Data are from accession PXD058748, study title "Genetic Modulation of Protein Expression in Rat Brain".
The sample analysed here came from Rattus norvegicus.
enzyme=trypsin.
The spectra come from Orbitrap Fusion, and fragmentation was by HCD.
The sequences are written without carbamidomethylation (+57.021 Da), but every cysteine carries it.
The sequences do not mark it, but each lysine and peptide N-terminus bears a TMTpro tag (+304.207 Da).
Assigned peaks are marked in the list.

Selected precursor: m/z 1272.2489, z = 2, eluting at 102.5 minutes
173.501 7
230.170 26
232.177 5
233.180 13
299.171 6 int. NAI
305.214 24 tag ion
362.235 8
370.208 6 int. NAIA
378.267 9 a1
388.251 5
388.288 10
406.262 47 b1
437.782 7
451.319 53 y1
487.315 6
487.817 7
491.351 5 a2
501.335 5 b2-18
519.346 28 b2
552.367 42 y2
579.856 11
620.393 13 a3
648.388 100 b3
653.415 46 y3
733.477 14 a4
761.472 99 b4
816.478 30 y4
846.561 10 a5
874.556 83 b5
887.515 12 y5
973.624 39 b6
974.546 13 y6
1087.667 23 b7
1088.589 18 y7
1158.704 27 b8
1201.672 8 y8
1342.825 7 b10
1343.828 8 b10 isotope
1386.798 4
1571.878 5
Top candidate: TLELLVNAIAINSAYTTK, probability 0.99
Mods: only the fixed ones
Formula: C103[13C]14H197N23[15N]4O34
Calculated mass: 2542.4867 Da
Precursor mass error: -1.4 ppm
Matched intensity: 87%
Bonds covered: 16 of 17
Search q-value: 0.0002
Protein match: Plasma membrane calcium-transporting ATPase 2 (Atp2b2, P11506)
Organism: Rattus norvegicus
Residues the ladder does not order: I9-A10